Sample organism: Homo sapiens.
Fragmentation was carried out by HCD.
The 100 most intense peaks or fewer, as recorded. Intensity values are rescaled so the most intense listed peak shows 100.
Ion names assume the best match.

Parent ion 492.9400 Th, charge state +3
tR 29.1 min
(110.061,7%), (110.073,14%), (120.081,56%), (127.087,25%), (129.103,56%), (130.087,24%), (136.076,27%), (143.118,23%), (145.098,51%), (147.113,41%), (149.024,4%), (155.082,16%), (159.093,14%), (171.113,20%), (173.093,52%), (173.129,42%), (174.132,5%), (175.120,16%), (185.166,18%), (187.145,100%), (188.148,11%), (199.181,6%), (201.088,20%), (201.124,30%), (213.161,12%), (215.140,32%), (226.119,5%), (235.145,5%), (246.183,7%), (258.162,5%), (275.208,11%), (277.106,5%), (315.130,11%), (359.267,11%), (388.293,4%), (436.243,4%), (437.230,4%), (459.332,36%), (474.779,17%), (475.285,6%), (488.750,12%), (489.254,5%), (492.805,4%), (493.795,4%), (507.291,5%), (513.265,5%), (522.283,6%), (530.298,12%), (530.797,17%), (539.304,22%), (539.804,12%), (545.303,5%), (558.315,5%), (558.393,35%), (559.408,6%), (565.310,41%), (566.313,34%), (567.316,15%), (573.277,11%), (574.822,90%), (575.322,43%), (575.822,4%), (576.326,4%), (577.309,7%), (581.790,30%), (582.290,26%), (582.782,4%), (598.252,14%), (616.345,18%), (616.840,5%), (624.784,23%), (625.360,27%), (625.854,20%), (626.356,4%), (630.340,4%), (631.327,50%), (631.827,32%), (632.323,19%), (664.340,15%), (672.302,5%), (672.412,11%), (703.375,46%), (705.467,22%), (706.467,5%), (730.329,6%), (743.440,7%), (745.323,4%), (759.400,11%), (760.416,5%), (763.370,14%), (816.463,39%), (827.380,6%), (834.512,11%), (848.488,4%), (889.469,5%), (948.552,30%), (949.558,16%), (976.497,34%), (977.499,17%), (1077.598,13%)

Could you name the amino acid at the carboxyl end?
K, that is, lysine.

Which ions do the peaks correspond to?
mz,ion
147.113,y1 +K
275.208,y2 +K
388.293,y3 +L
459.332,y4 +A
558.393,y5 +V
705.467,y6 +F
834.512,y7 +E
948.552,y8 +N
474.779,y8^2+
1077.598,y9 +E
539.304,y9^2+
574.822,y10^2+ +A
129.103,y1-H2O
130.087,y1-NH3
530.298,y9-H2O^2+
616.345,y11-H2O^2+
315.130,internal AEN
120.081,imm F
475.285,y8^2+ 13C
539.804,y9^2+ 13C
575.322,y10^2+ 13C
575.822,y10^2+ 13C2
576.326,y10^2+ 13C3
706.467,y6 13C
949.558,y8 13C

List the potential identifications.
RATAENEFVALKK (confidence 90%)

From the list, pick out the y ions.
y1, y2, y3, y4, y5, y6, y7, y8, y9 and y10.

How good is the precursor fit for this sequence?
Compared with the calculated m/z (492.9438), the error amounts to -7.7 ppm.

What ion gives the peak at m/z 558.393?
m/z 558.393, ion y5, the last 5 residues (VALKK), charge 1+.